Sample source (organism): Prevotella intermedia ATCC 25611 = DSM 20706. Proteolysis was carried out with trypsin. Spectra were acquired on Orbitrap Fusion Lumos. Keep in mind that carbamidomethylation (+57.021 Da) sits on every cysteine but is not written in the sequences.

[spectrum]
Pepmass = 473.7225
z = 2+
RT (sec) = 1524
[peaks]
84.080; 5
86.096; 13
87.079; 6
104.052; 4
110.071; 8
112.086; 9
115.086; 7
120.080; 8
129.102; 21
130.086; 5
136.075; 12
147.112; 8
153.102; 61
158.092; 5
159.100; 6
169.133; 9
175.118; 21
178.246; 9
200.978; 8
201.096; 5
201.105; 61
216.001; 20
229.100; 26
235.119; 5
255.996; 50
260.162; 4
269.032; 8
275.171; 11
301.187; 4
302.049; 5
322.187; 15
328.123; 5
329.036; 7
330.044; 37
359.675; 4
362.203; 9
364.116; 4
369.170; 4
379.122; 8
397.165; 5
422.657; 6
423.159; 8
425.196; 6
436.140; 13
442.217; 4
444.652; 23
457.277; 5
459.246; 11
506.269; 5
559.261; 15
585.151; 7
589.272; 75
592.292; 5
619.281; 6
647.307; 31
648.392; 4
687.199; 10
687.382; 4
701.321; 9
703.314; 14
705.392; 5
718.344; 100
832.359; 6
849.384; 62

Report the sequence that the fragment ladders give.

The 2+ precursor at m/z 473.7225 corresponds to a neutral mass of 945.430 Da.

y series, read from the C-terminus, beginning at water plus a proton (19.018):
y1 175.118: +156.100 = R
y2 322.187: +147.069 = F
y3 459.246: +137.059 = H
y5 647.307: +188.061 = a gap that fits G + M, or S + T (order open)
y6 718.344: +71.037 = A
y7 849.384: +131.040 = M
Spacing between the final y ion and MH+: 97.05 = P

These singly charged ions give only part of the sequence: PMA[gap 188.061]HFR.

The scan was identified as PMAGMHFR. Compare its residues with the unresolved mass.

GM accounts for the 188.061 gap (calc. 188.062).
The peptide's calculated mass is 945.431 Da.

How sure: 0.99
Fragment assignments: y1 175.118, y2 322.187, y3 459.246, y5 647.307, y6 718.344, y6++ 359.675, y7 849.384, y7++ 425.196, b2 229.100, y1-NH3 158.092, y3-NH3 442.217, y6-NH3 701.321, y7-NH3 832.359, a2 201.105, internal AGMH 397.165, imm(M) 104.052, imm(H) 110.071, imm(R-NH3) 112.086, imm(F) 120.080